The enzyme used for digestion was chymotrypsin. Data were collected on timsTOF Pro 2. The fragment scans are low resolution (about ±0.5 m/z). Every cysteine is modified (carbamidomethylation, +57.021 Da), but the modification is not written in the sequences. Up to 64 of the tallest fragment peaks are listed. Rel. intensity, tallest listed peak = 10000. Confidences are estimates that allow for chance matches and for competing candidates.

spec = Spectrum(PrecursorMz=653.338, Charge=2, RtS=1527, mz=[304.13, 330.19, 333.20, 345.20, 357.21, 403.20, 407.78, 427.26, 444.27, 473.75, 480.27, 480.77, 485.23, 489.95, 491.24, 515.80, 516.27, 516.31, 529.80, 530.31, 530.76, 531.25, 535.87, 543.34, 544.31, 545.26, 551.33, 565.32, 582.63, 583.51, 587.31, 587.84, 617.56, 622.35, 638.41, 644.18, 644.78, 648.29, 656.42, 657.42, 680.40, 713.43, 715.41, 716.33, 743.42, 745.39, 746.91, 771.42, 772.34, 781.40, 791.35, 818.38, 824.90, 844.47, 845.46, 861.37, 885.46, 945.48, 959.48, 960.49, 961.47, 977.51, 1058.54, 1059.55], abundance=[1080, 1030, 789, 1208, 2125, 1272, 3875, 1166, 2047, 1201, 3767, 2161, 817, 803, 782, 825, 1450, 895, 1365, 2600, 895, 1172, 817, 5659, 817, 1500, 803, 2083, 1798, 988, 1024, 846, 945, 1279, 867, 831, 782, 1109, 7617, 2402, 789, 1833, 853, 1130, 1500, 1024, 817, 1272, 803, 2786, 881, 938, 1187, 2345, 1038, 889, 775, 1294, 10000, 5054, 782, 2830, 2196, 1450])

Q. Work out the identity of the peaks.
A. b3 345.20; b4-17 427.26; b4 444.27; b9^2 480.27; b5 543.34; b5 M+1 544.31; b6-18 638.41; b6 656.42; b6 M+1 657.42; b7 713.43; y8-18 745.39; b8 844.47; b8 M+1 845.46; b9 959.48; b9 M+1 960.49; b10 1058.54; b10 M+1 1059.55

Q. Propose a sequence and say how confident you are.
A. TDKVVIGMDVAAS, 0.99